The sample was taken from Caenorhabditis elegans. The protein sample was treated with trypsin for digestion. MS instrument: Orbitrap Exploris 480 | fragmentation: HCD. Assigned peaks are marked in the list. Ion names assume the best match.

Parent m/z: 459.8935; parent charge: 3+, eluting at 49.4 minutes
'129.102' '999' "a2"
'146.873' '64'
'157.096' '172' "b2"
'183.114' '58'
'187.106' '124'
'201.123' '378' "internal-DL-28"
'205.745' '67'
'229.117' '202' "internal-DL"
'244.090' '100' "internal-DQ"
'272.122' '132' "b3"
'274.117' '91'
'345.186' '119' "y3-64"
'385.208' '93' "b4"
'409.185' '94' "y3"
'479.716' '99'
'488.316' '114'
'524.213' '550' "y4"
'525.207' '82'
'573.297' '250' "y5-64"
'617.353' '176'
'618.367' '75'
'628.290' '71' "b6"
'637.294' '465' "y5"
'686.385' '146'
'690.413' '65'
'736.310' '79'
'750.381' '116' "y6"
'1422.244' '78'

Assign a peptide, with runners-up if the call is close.
GVDLDQLLDM[+15.9949]SR [almost certain, 99%]

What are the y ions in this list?
y3, y4, y5 and y6.

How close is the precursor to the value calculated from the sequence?
The theoretical m/z is 459.8941, which gives an error of -1.4 ppm.

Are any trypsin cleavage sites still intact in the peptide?
None.

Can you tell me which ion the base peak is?
Assignment for m/z 129.102: a2, i.e. the first 2 residues (GV), charge 1+, minus CO.